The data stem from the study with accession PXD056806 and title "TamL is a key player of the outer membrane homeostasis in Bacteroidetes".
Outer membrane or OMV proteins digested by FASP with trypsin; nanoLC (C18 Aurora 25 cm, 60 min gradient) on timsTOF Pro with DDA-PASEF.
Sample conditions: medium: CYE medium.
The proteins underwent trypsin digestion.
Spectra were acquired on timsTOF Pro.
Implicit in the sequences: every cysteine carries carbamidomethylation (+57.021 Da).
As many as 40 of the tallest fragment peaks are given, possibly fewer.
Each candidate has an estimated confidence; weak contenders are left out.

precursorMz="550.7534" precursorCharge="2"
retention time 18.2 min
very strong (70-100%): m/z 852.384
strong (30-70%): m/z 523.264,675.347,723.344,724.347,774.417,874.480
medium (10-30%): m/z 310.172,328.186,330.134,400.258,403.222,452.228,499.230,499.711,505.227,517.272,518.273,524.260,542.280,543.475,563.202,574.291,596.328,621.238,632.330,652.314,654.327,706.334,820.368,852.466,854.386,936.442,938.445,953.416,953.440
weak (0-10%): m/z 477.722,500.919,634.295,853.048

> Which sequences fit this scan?
FTEAEANYR, confident

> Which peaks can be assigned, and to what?
EAE internal 330.134
y(3)+ 452.228
y(4)+ 523.264
y(5)-H2O+ 634.295
y(5)+ 652.314
y(6)+ 723.344
y(7)+ 852.384
y(8)+ 953.440
Probable co-eluting peptide: EVVVTGSSAPR (2+), giving b(3)+ 328.186, y(5)+ 517.272, y(7)+ 675.347, y(8)+ 774.417